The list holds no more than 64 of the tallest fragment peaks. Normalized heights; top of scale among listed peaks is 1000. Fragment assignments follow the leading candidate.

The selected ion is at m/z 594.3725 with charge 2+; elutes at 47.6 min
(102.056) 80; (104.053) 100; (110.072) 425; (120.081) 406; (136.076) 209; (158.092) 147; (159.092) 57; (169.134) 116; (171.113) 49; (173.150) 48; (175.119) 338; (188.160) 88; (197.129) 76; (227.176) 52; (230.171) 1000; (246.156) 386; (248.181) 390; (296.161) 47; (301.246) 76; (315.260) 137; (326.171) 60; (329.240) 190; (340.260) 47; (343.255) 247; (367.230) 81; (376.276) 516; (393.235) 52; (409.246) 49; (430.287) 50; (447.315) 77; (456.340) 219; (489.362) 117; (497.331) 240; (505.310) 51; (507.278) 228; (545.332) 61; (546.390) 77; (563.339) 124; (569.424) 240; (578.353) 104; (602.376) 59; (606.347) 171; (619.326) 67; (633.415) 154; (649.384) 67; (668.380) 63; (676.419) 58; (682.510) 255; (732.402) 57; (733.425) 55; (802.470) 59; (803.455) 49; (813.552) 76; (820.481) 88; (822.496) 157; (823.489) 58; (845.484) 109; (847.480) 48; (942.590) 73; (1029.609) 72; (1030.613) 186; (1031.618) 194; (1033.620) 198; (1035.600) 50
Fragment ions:
175.119  y1
246.156  y2
619.326  y5
732.402  y6
343.255  b1
456.340  b2
569.424  b3
682.510  b4
813.552  b5
942.590  b6
158.092  y1-NH3
315.260  a1
340.260  internal-LIL
102.056  imm(E)
104.053  imm(M)
230.171  cleaved tag
Peptide: [TMT6plex]-LLILMEAR
Estimated confidence: secure
Modifications: a TMT 6/10/11-plex tag on the N-terminus | Matched intensity: 37% | Backbone bonds with an ion: 7 of 7 | Protein match: Isoleucine--tRNA ligase, cytoplasmic (IARS1, P41252) | Residues: 255-262 | Taxon: Homo sapiens

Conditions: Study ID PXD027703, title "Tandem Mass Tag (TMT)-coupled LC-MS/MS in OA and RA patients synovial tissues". Source organism: Homo sapiens. The sample: run type: fraction series; material: synovial tissue; mixed groups: rheumatoid arthritis pools and osteoarthritis pools; extract: high pH reversed-phase peptide fraction. Protease: trypsin. MS/MS on Q Exactive, fragmentation by HCD.